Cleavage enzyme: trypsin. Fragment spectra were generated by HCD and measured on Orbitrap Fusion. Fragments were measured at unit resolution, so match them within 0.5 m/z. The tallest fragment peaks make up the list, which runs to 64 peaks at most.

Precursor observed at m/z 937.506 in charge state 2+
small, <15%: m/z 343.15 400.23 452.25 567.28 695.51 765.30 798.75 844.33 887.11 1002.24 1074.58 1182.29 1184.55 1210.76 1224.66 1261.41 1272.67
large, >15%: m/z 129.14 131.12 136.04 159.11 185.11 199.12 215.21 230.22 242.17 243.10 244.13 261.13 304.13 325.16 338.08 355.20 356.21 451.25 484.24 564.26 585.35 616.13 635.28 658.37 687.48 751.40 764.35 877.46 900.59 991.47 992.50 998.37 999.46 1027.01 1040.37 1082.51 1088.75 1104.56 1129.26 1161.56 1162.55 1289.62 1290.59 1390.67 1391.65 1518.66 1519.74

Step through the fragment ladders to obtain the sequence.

The uncharged mass of the precursor at m/z 937.506 (2+) is 1872.997 Da.

y series (read from the C-terminus; start 19.018, water plus a proton):
y2 304.13: +285.11 = possibly E + R, or V + W
y3 451.25: +147.12 = F
y4 564.26: +113.01 = L/I
y5 635.28: +71.02 = A
y6 764.35: +129.07 = E
y7 877.46: +113.11 = L/I
y8 991.47: +114.01 = N
y9 1104.56: +113.09 = L/I
y10 1161.56: +57.00 = G
y11 1289.62: +128.06 = K/Q
y12 1390.67: +101.05 = T
y13 1518.66: +127.99 = K/Q
Beyond the last y ion, up to the whole peptide (MH+): 355.34 = an open gap

Here is the b series, read from the N-terminus and starting from a proton (1.007):
b2 243.10: +242.09 = possibly E + L/I, or K/Q + N
b3 356.21: +113.11 = L/I
b4 484.24: +128.03 = K/Q
b5 585.35: +101.11 = T

Putting the steps together: <gap 242.09>L(K/Q)T(K/Q)GLNLEALF<gap 285.11>. This is not a full sequence. L = Leu or Ile.

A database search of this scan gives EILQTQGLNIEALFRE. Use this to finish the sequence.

242.09 = EI (calculated 242.127)
285.11 = RE (calculated 285.144)
Whole peptide: calculated 1872.995 Da, measured 1872.997.

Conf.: almost certain
Annotated peaks: 215.21 (a2), 243.10 (b2), 304.13 (y2), 338.08 (b3-18), 356.21 (b3), 451.25 (y3), 484.24 (b4), 564.26 (y4), 567.28 (b5-18), 585.35 (b5), 635.28 (y5), 764.35 (y6), 765.30 (y6 13C), 877.46 (y7), 991.47 (y8), 992.50 (y8 13C), 1104.56 (y9), 1161.56 (y10), 1162.55 (y10 13C), 1289.62 (y11), 1290.59 (y11 13C), 1390.67 (y12), 1391.65 (y12 13C), 1518.66 (y13), 1519.74 (y13 13C)